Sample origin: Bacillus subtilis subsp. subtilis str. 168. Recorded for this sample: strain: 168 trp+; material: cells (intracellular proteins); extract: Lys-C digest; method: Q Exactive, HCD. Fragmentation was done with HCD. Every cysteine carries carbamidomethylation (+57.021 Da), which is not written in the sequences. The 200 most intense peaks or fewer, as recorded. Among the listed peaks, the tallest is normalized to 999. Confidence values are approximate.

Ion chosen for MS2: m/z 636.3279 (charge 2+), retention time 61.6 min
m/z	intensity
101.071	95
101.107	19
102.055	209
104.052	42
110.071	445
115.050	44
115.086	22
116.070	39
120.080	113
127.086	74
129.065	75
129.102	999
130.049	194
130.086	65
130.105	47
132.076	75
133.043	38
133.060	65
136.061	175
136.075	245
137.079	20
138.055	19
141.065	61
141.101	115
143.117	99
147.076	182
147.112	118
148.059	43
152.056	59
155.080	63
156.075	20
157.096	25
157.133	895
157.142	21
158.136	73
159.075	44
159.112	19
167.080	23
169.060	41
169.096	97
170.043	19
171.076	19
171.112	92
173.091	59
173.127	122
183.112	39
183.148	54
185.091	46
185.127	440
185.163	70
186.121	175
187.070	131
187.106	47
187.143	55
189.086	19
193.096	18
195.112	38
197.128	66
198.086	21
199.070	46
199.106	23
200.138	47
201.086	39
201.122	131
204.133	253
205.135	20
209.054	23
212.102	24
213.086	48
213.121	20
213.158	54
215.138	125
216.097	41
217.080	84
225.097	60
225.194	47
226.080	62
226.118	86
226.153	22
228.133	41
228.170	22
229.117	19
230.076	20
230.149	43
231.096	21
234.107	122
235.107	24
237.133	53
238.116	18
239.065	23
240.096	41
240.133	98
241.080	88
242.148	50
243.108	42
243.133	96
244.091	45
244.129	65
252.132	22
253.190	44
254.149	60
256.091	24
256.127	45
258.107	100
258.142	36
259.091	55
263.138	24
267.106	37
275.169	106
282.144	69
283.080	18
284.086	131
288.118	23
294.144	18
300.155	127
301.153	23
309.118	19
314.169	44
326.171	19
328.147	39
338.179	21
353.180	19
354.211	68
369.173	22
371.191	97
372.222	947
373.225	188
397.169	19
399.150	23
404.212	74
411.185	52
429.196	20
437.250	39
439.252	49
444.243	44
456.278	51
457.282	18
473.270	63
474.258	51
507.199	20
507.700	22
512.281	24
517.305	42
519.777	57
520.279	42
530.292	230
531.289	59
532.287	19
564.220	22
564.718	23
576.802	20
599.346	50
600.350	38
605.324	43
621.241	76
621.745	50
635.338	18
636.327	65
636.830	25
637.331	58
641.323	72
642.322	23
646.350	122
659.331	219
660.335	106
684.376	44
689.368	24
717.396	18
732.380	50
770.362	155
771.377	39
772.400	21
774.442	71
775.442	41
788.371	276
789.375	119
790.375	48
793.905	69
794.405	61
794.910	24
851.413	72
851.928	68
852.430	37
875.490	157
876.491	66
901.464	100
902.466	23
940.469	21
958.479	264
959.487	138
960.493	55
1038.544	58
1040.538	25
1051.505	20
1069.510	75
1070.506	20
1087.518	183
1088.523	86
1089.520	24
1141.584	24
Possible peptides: {"ALEGLEEGTPAGK": 0.99}
Chemical formula: C54H90N14O21 | Theoretical neutral mass: 1270.6405 Da | Mass error: +0.6 ppm | Bonds covered: 11 of 12 | Source protein: Orotidine 5'-phosphate decarboxylase (pyrF, P25971) | Location: 99-111 | Precursor neutral mass: 1270.641 Da | Termini: one end was not made by the enzyme
What each peak is: imm. K 101.107; imm. E 102.055; y1-18 129.102; y1-17 130.086; y1-18 iso1 130.105; y1 147.112; a2 157.133; a2 iso1 158.136; b2 185.127; y2-18 186.121; y2-17 187.106; y2 204.133; y2 iso1 205.135; PAG internal 226.118; GTP-18 internal 238.116; GTP internal 256.127; y3-17 258.142; y3 275.169; LEG-18 internal 282.144; EGT internal 288.118; LEG internal 300.155; b3 314.169; b4-18 353.180; y4-18 354.211; b4 371.191; y4 372.222; y4 iso1 373.225; EGLE internal 429.196; y5 473.270; y6-18 512.281; y6 530.292; p^2 636.327; p^2 iso1 636.830; y7-18 641.323; y7-18 iso1 642.322; y7 659.331; y7 iso1 660.335; y8-18 770.362; y8 788.371; y8 iso1 789.375; y8 iso2 790.375; y9 901.464; y9 iso1 902.466; y10-18 940.469; y10 958.479; y10 iso1 959.487; y10 iso2 960.493; y11-18 1069.510; y11-18 iso1 1070.506; y11 1087.518; y11 iso1 1088.523; y11 iso2 1089.520